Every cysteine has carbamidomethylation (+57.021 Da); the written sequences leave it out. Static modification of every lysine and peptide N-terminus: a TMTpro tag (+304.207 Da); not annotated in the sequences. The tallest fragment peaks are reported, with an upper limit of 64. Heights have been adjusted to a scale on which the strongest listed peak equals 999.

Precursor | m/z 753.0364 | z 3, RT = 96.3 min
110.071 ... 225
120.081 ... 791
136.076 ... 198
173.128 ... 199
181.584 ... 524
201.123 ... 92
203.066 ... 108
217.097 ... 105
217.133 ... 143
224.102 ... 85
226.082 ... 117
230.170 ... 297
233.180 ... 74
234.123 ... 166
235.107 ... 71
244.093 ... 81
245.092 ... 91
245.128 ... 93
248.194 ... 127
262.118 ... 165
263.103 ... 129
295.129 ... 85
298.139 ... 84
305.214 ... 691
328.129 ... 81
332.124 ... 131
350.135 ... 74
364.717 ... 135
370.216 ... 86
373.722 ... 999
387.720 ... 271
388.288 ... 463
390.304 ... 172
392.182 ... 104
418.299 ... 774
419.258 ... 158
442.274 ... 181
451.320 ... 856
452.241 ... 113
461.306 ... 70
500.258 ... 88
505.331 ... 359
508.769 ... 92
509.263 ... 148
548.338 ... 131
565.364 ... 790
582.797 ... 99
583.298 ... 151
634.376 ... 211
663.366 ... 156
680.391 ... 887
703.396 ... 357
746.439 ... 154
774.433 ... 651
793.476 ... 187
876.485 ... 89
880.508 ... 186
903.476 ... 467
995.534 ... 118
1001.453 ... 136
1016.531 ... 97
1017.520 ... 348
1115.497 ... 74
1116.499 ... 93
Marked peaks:
| m/z | ion |
|---|---|
| 451.320 | y1+ +K |
| 565.364 | y2+ +N |
| 680.391 | y3+ +D |
| 793.476 | y4+ +L |
| 880.508 | y5+ +S |
| 995.534 | y6+ +D |
| 418.299 | b1+ +L |
| 505.331 | b2+ +S |
| 634.376 | b3+ +E |
| 1001.453 | b6+ +S[Phospho]AE |
| 1115.497 | b7+ +N |
| 548.338 | y2-NH3+ |
| 663.366 | y3-NH3+ |
| 703.396 | b4-H3PO4+ |
| 774.433 | b5-H3PO4+ |
| 903.476 | b6-H3PO4+ |
| 1017.520 | b7-H3PO4+ |
| 390.304 | a1+ |
| 173.128 | SL-CO internal |
| 201.123 | SL internal |
| 203.066 | DS internal |
| 226.082 | EN-H2O internal |
| 234.123 | NF-CO internal |
| 235.107 | FD-CO internal |
| 244.093 | EN internal |
| 262.118 | NF internal |
| 263.103 | FD internal |
| 332.124 | FDS-H2O internal |
| 350.135 | FDS internal |
| 120.081 | imm. F |
| 305.214 | intact tag |
| 1116.499 | b7+ 13C |
What it could be: {"LSES[Phospho]AENFDSLDNK": 0.99}
Modifications: phosphorylation on S4
Chemical formula: C81[13C]14H152N19[15N]4O37P
Calculated monoisotopic mass: 2256.0808 Da
Precursor error: +2.9 ppm
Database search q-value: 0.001
Measured neutral mass: 2256.087 Da
Order taken from the database: S4-E6

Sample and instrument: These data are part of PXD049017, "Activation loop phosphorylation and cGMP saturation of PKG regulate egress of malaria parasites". The sample was sourced from Plasmodium falciparum 3D7. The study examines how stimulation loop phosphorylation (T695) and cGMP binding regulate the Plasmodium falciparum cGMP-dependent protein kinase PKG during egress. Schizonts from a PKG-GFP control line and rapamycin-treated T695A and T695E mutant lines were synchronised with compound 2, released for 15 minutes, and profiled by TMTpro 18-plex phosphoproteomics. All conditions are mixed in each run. Conditions of this sample: strain: 3D7; material: schizonts; treatment: compound 2 for 2 h then washout for 15 min; extract: phosphopeptides (SMOAC TiO2 and Fe-NTA), high pH reversed-phase fraction; tmt mix: PKG-GFP control, pkg T695A and pkg T695E lines (rapamycin treated), 3 biological x 2 technical replicates; fraction: 4. The peptides result from digestion with trypsin. The mass spectrometer used was Orbitrap Eclipse, with HCD as the fragmentation method.